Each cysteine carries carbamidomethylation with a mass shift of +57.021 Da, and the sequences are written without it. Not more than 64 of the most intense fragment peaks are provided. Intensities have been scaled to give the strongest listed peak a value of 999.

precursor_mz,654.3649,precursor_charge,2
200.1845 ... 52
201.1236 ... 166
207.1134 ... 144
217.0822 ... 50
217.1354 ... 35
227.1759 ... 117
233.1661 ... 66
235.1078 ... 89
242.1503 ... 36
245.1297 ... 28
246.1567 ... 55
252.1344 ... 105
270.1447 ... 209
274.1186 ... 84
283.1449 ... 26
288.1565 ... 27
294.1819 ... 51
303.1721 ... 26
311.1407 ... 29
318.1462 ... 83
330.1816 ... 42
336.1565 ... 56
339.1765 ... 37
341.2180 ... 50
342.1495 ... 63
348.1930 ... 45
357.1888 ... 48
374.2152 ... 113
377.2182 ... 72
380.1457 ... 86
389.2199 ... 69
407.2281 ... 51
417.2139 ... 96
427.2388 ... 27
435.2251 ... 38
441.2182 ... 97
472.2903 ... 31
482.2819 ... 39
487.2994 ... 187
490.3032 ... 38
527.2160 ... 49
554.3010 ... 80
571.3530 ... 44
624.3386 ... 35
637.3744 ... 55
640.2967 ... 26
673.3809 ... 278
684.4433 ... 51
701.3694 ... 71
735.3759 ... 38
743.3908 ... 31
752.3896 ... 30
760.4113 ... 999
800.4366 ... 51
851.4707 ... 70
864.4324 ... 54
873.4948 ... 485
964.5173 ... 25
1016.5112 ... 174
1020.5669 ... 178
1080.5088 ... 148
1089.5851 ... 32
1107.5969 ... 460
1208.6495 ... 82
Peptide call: VTSFLSWIQAR
ID confidence: favoured
Also possible: VTSFISWIQAR (outside chance)
The sequence fits with Ile and with Leu.
Peaks accounted for under the best match: {"760.4113": "y6", "873.4948": "y7", "1107.5969": "y9", "673.3809": "y5", "270.1447": "b3-H2O", "487.2994": "y4", "1020.5669": "y8", "201.1236": "b2", "207.1134": "int(SF-CO)", "374.2152": "y3", "417.2139": "b4-H2O", "235.1078": "int(SF)", "274.1186": "int(SW)", "318.1462": "int(TSF-H2O)", "1208.6495": "y10", "554.3010": "y9++", "336.1565": "int(TSF)", "246.1567": "y2", "407.2281": "a4", "357.1888": "y3-NH3", "348.1930": "int(SFL)", "330.1816": "int(SFL-H2O)", "435.2251": "b4", "242.1503": "int(IQ)", "1089.5851": "y9-H2O", "743.3908": "y6-NH3", "288.1565": "b3"}
Likely co-fragmented peptide: LISEYFIM[+15.9949]FK, 2+, precursor 653.84. Ions: b2 227.1759, y2 294.1819, y3 441.2182, y5 701.3694, y6 864.4324, y8 1080.5088

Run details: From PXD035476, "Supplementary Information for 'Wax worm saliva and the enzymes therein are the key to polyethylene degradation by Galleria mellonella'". Organism(s): Galleria mellonella. The sample: material: saliva; time: larva; medium: beeswax. Digested with trypsin. The data come from Q Exactive HF.